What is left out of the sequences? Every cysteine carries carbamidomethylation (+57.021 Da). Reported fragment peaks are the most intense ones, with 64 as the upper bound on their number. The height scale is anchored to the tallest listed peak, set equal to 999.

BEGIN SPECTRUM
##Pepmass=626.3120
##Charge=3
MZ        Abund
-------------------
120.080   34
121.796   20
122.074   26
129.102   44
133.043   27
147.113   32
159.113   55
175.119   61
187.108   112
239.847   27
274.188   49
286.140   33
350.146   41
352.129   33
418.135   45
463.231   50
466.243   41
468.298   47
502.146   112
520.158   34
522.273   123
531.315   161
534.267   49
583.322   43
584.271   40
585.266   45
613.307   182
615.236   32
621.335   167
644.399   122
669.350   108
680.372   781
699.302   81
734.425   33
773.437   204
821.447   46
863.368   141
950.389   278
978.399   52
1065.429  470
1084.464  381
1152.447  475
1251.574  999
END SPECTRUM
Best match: NTLHFPDSGDIPDHLAK [90%]
Calculated monoisotopic mass: 1875.9115 Da; Mass error: +1.4 ppm; Matched intensity: 30%; From protein: DNA polymerase epsilon subunit (LOC113495663, A0A7E5VPQ6); Protein's organism: Trichoplusia ni; Precursor neutral mass: 1875.914 Da; Order not fixed by the main ion series: N1-H4, P6-D10, H14-A16
Labelled peaks: 120.080: imm(F); 129.102: y1-H2O; 147.113: y1; 286.140: internal GDI; 350.146: internal PDH; 463.231: internal IPDH; 466.243: b4; 468.298: y4; 534.267: internal PDHLA; 583.322: y5; 613.307: b5; 680.372: y6; 1084.464: b10

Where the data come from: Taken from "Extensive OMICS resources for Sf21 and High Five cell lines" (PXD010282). Organisms in this study: Spodoptera frugiperda and Trichoplusia ni. Sample details: strain: High Five; material: cells; extract: tryptic peptides, high pH reversed-phase prefractionated; method: MaxQuant Andromeda peak list, HCD FTMS. Protease used: trypsin. The software merged each recognised isotope cluster into one peak at charge 1.